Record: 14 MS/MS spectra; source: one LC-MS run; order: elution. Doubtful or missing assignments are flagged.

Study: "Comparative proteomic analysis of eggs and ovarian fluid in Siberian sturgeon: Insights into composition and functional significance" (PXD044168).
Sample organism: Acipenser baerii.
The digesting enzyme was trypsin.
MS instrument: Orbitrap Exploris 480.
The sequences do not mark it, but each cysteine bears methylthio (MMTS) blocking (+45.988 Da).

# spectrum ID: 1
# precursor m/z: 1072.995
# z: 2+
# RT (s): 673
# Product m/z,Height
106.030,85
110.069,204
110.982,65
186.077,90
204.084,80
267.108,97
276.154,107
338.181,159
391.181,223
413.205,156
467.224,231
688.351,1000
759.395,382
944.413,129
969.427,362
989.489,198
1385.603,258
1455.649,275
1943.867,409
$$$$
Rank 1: VTHESSAQEGQTEAPSIDEK at M+2
Conf.: very likely
Theoretical neutral mass: 2141.9713 Da; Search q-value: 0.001; Source protein: Ubiquitin carboxyl-terminal hydrolase (Uchl3, A0AAD8G973)
Fragment assignments: 110.069 imm H, 267.108 int HE, 276.154 y2, 338.181 b3, 391.181 y3, 413.205 int PSID, 467.224 b4, 688.351 y6, 759.395 y7, 969.427 b9, 989.489 y9, 1455.649 b14

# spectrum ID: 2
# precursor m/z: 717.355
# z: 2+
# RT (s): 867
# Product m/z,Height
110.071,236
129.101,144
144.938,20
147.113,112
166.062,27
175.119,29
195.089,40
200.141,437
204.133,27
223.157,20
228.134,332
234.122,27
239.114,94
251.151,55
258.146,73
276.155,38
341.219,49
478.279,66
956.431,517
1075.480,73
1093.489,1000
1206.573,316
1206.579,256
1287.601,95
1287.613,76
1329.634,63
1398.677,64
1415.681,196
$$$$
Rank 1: NIIHGSDAVASAEK with a sodium ion in place of a proton (+21.982 Da) (unlocalised)
Conf.: toss-up
Fragment assignments: 110.071 imm H, 129.101 y1-H2O, 147.113 y1, 195.089 int HG, 200.141 a2, 223.157 int IH-CO, 228.134 b2, 251.151 int IH, 258.146 y2-H2O, 276.155 y2, 341.219 b3, 478.279 b4, 956.431 y10, 1075.480 y11-H2O, 1093.489 y11, 1206.573 y12, 1287.601 b13

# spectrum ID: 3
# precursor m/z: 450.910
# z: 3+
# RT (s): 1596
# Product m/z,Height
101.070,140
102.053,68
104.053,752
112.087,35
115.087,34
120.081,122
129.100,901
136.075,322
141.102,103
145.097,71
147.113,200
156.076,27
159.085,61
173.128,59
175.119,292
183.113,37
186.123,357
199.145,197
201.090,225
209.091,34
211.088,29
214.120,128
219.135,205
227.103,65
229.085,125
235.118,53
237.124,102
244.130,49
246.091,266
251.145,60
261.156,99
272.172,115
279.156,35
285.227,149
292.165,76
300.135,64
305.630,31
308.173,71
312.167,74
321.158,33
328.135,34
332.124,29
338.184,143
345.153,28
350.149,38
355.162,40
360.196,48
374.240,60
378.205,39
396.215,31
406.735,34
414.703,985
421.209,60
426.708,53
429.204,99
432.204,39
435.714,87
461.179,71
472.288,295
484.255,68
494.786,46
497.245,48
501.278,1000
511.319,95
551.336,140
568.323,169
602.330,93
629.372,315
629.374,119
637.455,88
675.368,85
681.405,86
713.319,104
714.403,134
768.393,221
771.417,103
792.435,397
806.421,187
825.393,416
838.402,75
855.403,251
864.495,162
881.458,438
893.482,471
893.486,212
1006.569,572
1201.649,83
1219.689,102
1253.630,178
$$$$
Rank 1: MNVLTYKPTQR
Conf.: near certain
Theoretical neutral mass: 1349.7126 Da; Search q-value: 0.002; Source protein: Zona pellucida sperm-binding protein 3-like (ZP3, A0AAD8D2L1)
Fragment assignments: 101.070 imm Q, 104.053 imm M, 112.087 imm R-NH3, 136.075 imm Y, 175.119 y1, 246.091 b2, 251.145 y4(2+), 328.135 b3-NH3, 378.205 int LTY, 484.255 y4-NH3, 494.786 y8-H2O(2+), 501.278 y4, 629.372 y5, 792.435 y6, 893.486 y7, 1006.569 y8, 1219.689 y10

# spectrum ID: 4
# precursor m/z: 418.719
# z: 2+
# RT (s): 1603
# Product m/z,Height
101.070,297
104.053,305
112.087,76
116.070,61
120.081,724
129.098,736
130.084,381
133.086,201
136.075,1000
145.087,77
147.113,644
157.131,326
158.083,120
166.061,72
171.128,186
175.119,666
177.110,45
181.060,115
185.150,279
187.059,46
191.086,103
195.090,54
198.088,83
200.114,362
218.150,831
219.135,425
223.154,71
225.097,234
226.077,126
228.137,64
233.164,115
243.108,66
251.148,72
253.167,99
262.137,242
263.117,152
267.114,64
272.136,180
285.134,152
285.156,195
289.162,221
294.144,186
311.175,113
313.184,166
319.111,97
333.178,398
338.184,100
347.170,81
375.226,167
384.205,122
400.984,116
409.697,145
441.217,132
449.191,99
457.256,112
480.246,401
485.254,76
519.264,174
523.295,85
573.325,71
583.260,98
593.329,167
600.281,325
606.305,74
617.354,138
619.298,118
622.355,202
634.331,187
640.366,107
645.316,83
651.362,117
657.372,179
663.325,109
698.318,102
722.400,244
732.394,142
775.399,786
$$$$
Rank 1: QNLFDAK at M+1
Conf.: near certain
Theoretical neutral mass: 834.4236 Da; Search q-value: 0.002
Fragment assignments: 101.070 a1, 120.081 imm F, 147.113 y1, 218.150 y2, 225.097 b2-H2O, 243.108 b2, 333.178 y3, 338.184 b3-H2O, 480.246 y4, 485.254 b4-H2O, 593.329 y5, 600.281 b5-H2O

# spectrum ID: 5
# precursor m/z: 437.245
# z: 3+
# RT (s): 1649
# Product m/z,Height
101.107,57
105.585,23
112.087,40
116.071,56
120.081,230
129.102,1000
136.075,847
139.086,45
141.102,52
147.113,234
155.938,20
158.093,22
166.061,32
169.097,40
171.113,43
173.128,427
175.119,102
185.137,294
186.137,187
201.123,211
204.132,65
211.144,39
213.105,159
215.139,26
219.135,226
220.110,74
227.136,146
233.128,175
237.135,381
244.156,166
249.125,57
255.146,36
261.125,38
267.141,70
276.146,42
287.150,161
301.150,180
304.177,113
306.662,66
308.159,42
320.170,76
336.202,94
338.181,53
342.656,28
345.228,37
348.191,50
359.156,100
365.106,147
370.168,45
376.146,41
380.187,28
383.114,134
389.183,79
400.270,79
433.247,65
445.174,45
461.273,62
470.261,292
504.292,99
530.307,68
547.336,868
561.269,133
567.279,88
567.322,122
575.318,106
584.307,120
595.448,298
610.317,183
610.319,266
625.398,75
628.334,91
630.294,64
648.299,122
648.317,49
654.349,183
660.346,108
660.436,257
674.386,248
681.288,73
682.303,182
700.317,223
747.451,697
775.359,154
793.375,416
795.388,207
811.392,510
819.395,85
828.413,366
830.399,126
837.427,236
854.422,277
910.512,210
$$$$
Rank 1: GKDPYSIFRPK at M+2
Conf.: near certain
Theoretical neutral mass: 1306.7034 Da; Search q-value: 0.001
Fragment assignments: 101.107 imm K, 112.087 imm R-NH3, 120.081 imm F, 129.102 y1-H2O, 136.075 imm Y, 147.113 y1, 169.097 b2-NH3, 227.136 y2-NH3, 301.150 b3, 348.191 int SIF, 380.187 b4-H2O, 400.270 y3, 504.292 y8(2+), 530.307 y4-NH3, 547.336 y4, 561.269 b5, 630.294 b6-H2O, 648.299 b6, 747.451 y6, 910.512 y7

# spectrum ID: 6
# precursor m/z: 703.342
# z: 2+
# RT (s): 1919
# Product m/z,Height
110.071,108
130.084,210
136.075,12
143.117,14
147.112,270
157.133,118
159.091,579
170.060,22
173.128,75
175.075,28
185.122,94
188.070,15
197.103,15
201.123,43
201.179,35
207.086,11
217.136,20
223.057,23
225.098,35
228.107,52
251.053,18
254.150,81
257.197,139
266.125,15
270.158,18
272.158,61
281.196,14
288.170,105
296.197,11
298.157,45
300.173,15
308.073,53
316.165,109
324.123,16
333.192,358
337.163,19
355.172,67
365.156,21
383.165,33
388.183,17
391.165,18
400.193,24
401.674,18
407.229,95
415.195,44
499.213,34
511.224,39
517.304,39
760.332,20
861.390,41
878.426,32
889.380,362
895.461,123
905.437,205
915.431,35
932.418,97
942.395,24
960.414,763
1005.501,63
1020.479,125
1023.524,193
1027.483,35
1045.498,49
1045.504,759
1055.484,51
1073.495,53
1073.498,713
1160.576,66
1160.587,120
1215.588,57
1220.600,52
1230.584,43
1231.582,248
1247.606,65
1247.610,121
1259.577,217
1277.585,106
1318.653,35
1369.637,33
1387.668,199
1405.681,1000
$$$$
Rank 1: unknown

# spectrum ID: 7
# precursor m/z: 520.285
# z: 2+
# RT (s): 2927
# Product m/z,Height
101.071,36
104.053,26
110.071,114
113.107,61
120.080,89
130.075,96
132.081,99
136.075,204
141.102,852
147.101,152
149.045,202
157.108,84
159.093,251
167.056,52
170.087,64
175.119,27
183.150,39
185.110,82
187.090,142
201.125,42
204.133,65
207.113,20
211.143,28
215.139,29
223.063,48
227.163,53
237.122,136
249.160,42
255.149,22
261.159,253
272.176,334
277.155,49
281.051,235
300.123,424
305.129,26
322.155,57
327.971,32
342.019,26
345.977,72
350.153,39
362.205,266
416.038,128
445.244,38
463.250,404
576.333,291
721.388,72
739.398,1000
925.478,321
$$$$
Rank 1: IWYLTTGGK at M+1
Conf.: near certain
Theoretical neutral mass: 1037.5546 Da; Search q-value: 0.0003; Source protein: ZP domain-containing protein (AOXY_G38735, A0AAD8CCW3)
Fragment assignments: 136.075 imm Y, 159.093 imm W, 204.133 y2, 215.139 int LT, 249.160 int YL-CO, 261.159 y3, 272.176 a2, 277.155 int YL, 322.155 int WY-CO, 350.153 int WY, 362.205 y4, 445.244 y5-H2O, 463.250 y5, 576.333 y6, 721.388 y7-H2O, 739.398 y7, 925.478 y8

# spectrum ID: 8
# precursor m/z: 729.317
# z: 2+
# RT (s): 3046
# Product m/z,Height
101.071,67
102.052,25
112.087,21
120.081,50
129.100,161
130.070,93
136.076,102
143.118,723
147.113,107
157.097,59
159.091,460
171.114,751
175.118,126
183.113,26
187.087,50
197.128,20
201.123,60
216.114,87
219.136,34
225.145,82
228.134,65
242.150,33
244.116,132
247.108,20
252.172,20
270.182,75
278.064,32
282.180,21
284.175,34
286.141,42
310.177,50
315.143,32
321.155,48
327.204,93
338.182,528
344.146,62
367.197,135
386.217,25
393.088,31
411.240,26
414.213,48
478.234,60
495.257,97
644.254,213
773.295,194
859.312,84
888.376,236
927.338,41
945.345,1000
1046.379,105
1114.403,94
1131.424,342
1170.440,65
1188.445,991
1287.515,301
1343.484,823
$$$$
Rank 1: AVVGWGDECQGYK
Conf.: near certain
Theoretical neutral mass: 1456.6115 Da; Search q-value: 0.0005; Source protein: Vitellogenin (EOD39_12989, A0A662YPP2)
Fragment assignments: 101.071 imm Q, 136.076 imm Y, 143.118 a2, 147.113 y1, 157.097 int VG, 159.091 imm W, 171.114 b2, 252.172 b3-H2O, 270.182 b3, 278.064 int CQ, 310.177 y2, 327.204 b4, 367.197 y3, 478.234 y4-NH3, 495.257 y4, 644.254 y5, 773.295 y6, 927.338 y8-H2O, 945.345 y8, 1114.403 y9-NH3, 1131.424 y9, 1170.440 y10-H2O, 1188.445 y10, 1287.515 y11

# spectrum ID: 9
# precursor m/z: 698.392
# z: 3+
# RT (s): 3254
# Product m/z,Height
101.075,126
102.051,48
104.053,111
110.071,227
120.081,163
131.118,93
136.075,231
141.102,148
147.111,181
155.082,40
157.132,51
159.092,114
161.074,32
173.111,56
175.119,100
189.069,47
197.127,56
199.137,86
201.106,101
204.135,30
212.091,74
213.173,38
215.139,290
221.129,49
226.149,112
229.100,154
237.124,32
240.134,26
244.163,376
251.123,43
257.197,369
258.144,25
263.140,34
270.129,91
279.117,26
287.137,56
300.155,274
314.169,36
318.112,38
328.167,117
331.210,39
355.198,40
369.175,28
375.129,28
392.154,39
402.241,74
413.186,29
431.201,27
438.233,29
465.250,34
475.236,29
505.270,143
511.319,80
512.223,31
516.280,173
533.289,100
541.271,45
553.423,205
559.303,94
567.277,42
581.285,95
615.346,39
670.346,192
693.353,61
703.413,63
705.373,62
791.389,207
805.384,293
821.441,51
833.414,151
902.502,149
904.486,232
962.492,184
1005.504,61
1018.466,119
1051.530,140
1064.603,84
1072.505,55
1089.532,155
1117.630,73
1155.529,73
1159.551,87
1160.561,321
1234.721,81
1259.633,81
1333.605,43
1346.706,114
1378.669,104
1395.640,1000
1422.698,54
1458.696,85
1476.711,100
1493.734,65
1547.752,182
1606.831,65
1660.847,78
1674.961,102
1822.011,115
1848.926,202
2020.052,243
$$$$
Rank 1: APTFNNVLGIHEAELLKPK at M+2
Conf.: long shot
Fragment assignments: 110.071 imm H, 120.081 imm F, 141.102 a2, 147.111 y1, 244.163 y2, 902.502 y16-H2O(2+), 1064.603 y9, 1234.721 y11, 1346.706 b13-H2O, 1476.711 b14-NH3, 1493.734 b14, 1606.831 b15, 1674.961 y15, 1822.011 y16

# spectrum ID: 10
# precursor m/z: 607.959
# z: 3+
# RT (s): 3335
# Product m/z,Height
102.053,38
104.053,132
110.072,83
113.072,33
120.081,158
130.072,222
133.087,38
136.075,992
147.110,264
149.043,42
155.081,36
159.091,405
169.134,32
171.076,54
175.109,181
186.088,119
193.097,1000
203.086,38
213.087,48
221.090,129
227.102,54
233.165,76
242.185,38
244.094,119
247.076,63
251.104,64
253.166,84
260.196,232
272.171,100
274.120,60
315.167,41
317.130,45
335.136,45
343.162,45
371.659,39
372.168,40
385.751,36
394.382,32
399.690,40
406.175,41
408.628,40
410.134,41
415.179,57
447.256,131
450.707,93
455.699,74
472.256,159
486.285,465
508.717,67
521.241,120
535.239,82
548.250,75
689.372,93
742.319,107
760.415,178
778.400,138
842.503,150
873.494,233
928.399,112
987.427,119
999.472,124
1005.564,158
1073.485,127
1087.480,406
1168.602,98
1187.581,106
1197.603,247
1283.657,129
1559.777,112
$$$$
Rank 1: GYNAMDYYDKLPELK at M+2
Conf.: near certain
Theoretical neutral mass: 1818.8498 Da; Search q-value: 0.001; Source protein: Alpha-1,4 glucan phosphorylase (PYGL, A0AAD8CXU4)
Fragment assignments: 104.053 imm M, 136.075 imm Y, 147.110 y1, 186.088 int NA, 193.097 a2, 203.086 b2-H2O, 221.090 b2, 227.102 int PE, 242.185 y2-H2O, 247.076 int MD, 260.196 y2, 317.130 b3-H2O, 335.136 b3, 406.175 b4, 486.285 y4, 842.503 y7, 1005.564 y8, 1168.602 y9, 1283.657 y10

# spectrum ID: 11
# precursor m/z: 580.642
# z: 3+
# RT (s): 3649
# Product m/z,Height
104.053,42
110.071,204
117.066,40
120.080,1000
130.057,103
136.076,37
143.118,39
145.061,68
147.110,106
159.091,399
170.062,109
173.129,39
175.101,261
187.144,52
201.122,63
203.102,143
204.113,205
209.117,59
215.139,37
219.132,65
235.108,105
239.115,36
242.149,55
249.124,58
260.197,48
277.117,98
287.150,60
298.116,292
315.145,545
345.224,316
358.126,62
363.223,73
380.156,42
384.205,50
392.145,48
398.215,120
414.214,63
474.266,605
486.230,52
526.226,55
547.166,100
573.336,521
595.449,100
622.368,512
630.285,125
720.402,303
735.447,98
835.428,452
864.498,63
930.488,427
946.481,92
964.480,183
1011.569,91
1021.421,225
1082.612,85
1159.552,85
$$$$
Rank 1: SGNDLGLAFEIPQHLK at M+1
Conf.: near certain
Theoretical neutral mass: 1737.9050 Da; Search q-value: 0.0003
Fragment assignments: 110.071 imm H, 117.066 a2, 120.080 imm F, 145.061 b2, 147.110 y1, 242.149 int GLA, 260.197 y2, 526.226 b6-H2O, 622.368 y5, 735.447 y6, 864.498 y7, 1011.569 y8, 1082.612 y9

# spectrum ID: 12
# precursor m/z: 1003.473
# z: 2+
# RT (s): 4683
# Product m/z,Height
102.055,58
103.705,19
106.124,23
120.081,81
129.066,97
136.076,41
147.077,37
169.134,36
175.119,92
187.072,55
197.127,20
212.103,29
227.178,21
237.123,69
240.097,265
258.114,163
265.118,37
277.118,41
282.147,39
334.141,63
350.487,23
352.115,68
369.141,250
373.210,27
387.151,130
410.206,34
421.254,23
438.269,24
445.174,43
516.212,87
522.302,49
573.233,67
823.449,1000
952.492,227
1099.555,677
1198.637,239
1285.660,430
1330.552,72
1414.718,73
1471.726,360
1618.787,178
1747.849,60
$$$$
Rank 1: EQEFGESVFEPGFTFVR at M+1
Conf.: near certain
Theoretical neutral mass: 2003.9265 Da; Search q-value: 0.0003; Source protein: Nothepsin (CTSE, A0AAD8G3S2)
Fragment assignments: 102.055 a1, 120.081 imm F, 175.119 y1, 187.072 int GE, 240.097 b2-H2O, 277.118 int EF, 334.141 int EFG, 369.141 b3-H2O, 387.151 b3, 421.254 y3, 516.212 b4-H2O, 522.302 y4, 573.233 b5-H2O, 823.449 y7, 952.492 y8, 1099.555 y9, 1198.637 y10, 1285.660 y11, 1414.718 y12, 1471.726 y13, 1618.787 y14, 1747.849 y15

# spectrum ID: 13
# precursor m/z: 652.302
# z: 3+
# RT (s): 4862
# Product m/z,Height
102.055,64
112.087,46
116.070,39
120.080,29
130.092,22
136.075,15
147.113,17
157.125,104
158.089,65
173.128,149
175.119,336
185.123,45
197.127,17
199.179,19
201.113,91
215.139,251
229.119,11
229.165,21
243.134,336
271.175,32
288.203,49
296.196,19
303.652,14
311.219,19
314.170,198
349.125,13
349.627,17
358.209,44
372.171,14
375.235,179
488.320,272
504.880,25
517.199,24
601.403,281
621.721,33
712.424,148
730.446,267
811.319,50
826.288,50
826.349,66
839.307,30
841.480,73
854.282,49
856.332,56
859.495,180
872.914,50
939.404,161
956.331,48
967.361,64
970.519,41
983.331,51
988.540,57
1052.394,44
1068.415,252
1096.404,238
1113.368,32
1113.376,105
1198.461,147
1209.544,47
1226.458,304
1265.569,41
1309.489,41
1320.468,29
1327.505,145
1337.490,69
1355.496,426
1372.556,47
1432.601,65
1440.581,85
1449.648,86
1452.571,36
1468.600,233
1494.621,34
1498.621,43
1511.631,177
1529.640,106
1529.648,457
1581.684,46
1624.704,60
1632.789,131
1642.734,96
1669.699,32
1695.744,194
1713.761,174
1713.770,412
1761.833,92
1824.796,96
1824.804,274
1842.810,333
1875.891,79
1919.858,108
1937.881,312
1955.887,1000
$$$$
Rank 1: unassigned

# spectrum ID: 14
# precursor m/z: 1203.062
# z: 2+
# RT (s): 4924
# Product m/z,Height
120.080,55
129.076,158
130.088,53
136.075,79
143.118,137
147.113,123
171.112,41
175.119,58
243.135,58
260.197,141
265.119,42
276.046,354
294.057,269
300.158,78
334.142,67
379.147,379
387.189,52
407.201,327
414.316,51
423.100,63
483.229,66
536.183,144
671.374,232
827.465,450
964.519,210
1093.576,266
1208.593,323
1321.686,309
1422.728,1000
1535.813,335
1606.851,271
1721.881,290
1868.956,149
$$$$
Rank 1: CSGIEFDAITLDEHGVTYFIK at M+1
Conf.: near certain
Theoretical neutral mass: 2403.1127 Da; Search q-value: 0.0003
Fragment assignments: 120.080 imm F, 130.088 y1-NH3, 136.075 imm Y, 143.118 int GI-CO, 147.113 y1, 171.112 int GI, 243.135 int IE, 260.197 y2, 265.119 int TY, 276.046 b3-H2O, 294.057 b3, 300.158 int GIE, 334.142 int FDA, 387.189 int SGIE, 536.183 b5, 671.374 y5, 827.465 y7, 964.519 y8, 1093.576 y9, 1208.593 y10, 1321.686 y11, 1422.728 y12, 1535.813 y13, 1606.851 y14, 1721.881 y15, 1868.956 y16